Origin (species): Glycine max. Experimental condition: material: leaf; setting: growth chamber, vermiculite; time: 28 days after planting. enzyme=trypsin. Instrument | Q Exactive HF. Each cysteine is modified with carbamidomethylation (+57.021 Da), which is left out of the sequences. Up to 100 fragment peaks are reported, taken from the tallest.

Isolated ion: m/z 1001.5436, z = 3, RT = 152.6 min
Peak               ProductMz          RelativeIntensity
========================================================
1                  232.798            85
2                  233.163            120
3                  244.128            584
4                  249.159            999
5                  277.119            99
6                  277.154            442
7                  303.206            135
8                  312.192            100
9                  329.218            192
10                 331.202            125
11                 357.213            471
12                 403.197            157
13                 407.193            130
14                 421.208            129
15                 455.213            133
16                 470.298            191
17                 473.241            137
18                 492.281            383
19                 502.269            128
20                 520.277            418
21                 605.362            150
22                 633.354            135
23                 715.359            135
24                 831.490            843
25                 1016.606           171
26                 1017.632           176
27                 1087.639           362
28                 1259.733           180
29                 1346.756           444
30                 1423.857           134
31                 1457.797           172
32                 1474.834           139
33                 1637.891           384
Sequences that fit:
#1 YLSGVILFEETLYQSTAAGKPFVEVLK, probable, 90%
Calculated mass: 3001.6052 Da; Matched intensity: 83%; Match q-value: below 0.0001; Precursor neutral mass: 3001.609 Da; Residues the ladder does not order: Y1-L2, S3-G4, L7-L12, T16-A17, G19-K20, P21-K27
Peak annotations:
244.128 → int SGV
249.159 → a2+
277.119 → int FE
277.154 → b2+
357.213 → int LSGV
403.197 → b4-H2O+
421.208 → b4+
470.298 → y4-H2O+
473.241 → int PFVE
492.281 → a5+
502.269 → b5-H2O+
520.277 → b5+
605.362 → a6+
633.354 → b6+
831.490 → y7+
1016.606 → y9+
1087.639 → y10+
1259.733 → y12+
1346.756 → y13+
1457.797 → y14-NH3+
1474.834 → y14+
1637.891 → y15+